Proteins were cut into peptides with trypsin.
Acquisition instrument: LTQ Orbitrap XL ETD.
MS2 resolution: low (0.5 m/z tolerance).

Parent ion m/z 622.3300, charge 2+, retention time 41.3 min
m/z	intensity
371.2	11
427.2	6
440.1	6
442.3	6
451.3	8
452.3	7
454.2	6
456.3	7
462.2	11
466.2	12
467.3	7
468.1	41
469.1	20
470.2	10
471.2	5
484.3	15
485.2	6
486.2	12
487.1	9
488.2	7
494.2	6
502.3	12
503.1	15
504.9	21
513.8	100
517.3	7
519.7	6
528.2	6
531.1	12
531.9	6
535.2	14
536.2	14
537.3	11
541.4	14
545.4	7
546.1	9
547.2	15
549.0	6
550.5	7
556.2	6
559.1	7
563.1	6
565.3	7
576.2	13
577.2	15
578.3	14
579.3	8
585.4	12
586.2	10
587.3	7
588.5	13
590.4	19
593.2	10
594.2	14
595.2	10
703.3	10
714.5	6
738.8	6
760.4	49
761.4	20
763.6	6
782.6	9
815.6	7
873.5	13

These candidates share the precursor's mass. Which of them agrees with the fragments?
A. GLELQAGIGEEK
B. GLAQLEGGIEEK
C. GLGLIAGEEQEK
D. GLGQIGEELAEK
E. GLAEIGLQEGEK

Candidate E. Totals of matched b and y ions: 6 for A, 3 for B, 4 for C, 3 for D and 11 for E.

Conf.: confident, 99%
Peaks accounted for: 760.4 y7, 761.4 y7 iso1, 590.4 y5, 484.3 b5, 541.4 b6, 873.5 y8, 466.2 b5-H2O, 371.2 b4, 462.2 y4, 703.3 y6, 782.6 b8, 456.3 a5, 485.2 b5 iso1